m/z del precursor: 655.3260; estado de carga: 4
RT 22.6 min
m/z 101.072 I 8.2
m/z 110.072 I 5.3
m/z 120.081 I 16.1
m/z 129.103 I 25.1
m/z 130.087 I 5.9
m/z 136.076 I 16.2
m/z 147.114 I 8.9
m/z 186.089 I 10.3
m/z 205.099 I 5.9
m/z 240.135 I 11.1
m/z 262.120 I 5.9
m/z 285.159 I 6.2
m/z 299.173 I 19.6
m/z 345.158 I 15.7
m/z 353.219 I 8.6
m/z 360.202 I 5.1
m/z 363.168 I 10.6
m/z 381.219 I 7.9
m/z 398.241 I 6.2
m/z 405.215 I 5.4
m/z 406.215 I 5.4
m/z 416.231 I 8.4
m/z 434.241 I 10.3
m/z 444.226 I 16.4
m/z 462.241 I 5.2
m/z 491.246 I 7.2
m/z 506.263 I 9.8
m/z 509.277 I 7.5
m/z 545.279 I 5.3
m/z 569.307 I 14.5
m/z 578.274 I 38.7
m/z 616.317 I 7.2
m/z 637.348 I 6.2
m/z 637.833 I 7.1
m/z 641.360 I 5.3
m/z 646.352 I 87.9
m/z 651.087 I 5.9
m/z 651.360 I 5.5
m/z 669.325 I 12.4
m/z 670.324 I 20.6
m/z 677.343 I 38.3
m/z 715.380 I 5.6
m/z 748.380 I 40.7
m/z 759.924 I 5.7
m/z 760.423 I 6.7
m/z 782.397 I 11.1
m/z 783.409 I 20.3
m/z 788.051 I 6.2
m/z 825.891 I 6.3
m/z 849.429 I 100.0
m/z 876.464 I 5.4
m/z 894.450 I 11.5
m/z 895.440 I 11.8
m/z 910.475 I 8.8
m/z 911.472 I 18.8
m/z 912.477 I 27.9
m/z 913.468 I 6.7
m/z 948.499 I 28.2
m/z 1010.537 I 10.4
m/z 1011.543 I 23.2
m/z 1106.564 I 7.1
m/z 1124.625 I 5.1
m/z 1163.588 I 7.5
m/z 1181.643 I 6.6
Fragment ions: 147.114 is y1, 405.215 is b3, 129.103 is y1-H2O, 130.087 is y1-NH3, 240.135 is b2-H2O, 101.072 is imm Q, 110.072 is imm H, 120.081 is imm F
Top hit: EKFSEKNESGMQWADQHVIGVAK 60%; alternatively other 40%
Likely also present: FGGTVTAVSMGGAR (2+, m/z 655.83): 262.120 is b3, 360.202 is y4, 363.168 is b4, 578.274 is y6, 677.343 is y7, 748.380 is y8, 849.429 is y9, 948.499 is y10, 1106.564 is y12, 1163.588 is y13

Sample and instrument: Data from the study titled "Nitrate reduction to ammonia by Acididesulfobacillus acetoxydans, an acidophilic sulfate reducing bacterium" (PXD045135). The biological source of the sample is Acididesulfobacillus acetoxydans. For digestion, trypsin was used. Peptides were fragmented with HCD and the spectra were recorded on Orbitrap Exploris 480.